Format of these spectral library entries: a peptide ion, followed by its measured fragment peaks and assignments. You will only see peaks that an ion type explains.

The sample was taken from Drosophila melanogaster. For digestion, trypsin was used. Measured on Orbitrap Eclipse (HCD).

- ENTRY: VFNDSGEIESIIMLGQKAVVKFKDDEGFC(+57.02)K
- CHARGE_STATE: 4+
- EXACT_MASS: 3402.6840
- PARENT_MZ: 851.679
#mz,Relative,annotation
202.082,64,int(ND-CO)
215.139,81,int(EI-CO)
219.149,999,a2
230.077,201,int(ND)
243.134,73,int(EI)
247.144,330,b2
262.119,142,int(FN)
274.104,110,int(SGE)
307.144,109,y2
317.109,62,int(NDS)
361.188,76,b3
377.146,100,int(FND)
389.131,96,int(DSGE)
476.215,56,b4
511.233,124,y4
640.276,199,y5
755.302,131,y6
870.328,132,y7
885.799,79,y23^3
886.134,167,y23^3+i
928.470,353,y16^2
947.824,65,y25^3
948.154,155,y25^3+i
976.831,109,y26^3
985.012,224,y17^2
998.423,110,y8
1015.175,69,y27^3
1050.533,371,y18^2
1053.188,87,y28^3
1107.074,509,y19^2
1145.491,215,y9
1163.618,125,y20^2
1198.619,57,y21-NH3^2
1207.133,373,y21^2
1262.648,68,y22-H2O^2
1271.654,405,y22^2
1273.593,147,y10
1328.196,187,y23^2
1372.653,125,y11
1421.224,91,y25^2
1421.730,193,y25^2+i
1464.745,75,y26^2
1471.721,83,y12
1542.761,88,y13
Probability correct: 99%

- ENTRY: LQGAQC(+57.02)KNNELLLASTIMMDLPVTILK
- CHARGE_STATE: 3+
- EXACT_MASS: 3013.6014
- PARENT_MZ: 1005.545
#mz,Relative,annotation
197.128,110,int(PV)
199.180,140,int(LL-CO)
227.175,232,int(LL)
242.149,255,b2
260.197,102,y2
280.166,101,int(PVT-H2O)
298.176,155,int(PVT)
370.207,99,b4
373.281,115,y3
378.115,81,int(MMD)
474.328,223,y4
491.201,89,int(IMMD)
524.343,100,int(PVTIL)
563.751,100,b10-NH3^2
572.264,284,b10^2
620.294,272,b11-NH3^2
628.805,266,b11^2
670.448,618,y6
676.836,138,b12-NH3^2
685.347,481,b12^2
741.890,203,b13^2
742.389,211,b13^2+i
777.405,181,b14^2
783.533,292,y7
786.389,79,b7
898.558,368,y8
1029.598,575,y9
1143.521,98,b10
1160.639,999,y10
1256.601,142,b11
1273.718,368,y11
1369.687,195,b12
1374.768,126,y12
1461.803,287,y13
1532.841,119,y14
Probability correct: 99%

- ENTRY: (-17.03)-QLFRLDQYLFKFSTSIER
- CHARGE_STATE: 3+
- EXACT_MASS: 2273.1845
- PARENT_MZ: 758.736
#mz,Relative,annotation
175.119,137,y1
484.264,67,y8^2
605.324,99,y5
692.355,478,y6
756.401,187,b6
839.424,999,y7
884.458,393,b7
967.516,287,y8
1047.523,429,b8
1114.587,274,y9
1160.607,381,b9
1307.676,390,b10
Probability correct: 99%

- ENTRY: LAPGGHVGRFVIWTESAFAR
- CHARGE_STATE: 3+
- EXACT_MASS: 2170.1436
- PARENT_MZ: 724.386
#mz,Relative,annotation
159.091,749,imm. W
175.119,182,y1
551.294,426,y5
663.014,999,y18^3
671.356,384,b8-H2O
770.405,367,y13^2
781.382,769,y7
819.938,347,y14^2
879.958,165,y15-NH3^2
888.473,164,y15^2
945.489,482,y17^2
967.463,573,y8
994.016,957,y18^2
1080.544,273,y9
Probability correct: 99%

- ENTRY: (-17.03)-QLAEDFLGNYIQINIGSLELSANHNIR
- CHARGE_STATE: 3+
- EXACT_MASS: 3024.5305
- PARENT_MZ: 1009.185
#mz,Relative,annotation
175.118,89,y1
197.128,139,a2
201.086,294,int(AE)
227.066,78,int(ED-H2O)
242.149,120,int(IQ)
245.076,189,int(ED)
268.166,147,a3
296.160,322,b3
298.103,214,int(AED-H2O)
316.114,604,int(AED)
335.134,239,int(GNY)
425.203,253,b4
448.218,100,int(LGNY)
522.219,204,b5-H2O
539.304,91,y4
540.229,999,b5
653.346,169,y5
659.303,99,a6
687.296,292,b6
724.383,120,y6
769.405,117,y14^2
811.415,287,y7
825.947,91,y15^2
826.447,108,y15^2+i
881.467,124,y16-NH3^2
889.978,113,y16^2
924.497,229,y8
946.518,217,y17^2
1028.050,89,y18^2
1053.540,273,y9
1105.065,119,y20-NH3^2
1113.582,260,y20^2
1134.506,155,b10
1166.626,106,y10
1170.122,138,y21^2
1253.654,191,y11
1292.661,71,y12-H2O
1293.653,89,y12-NH3
1310.678,958,y12
1423.762,212,y13
1537.803,583,y14
1650.888,276,y15
1761.918,77,y16-NH3
1778.951,175,y16
Probability correct: 99%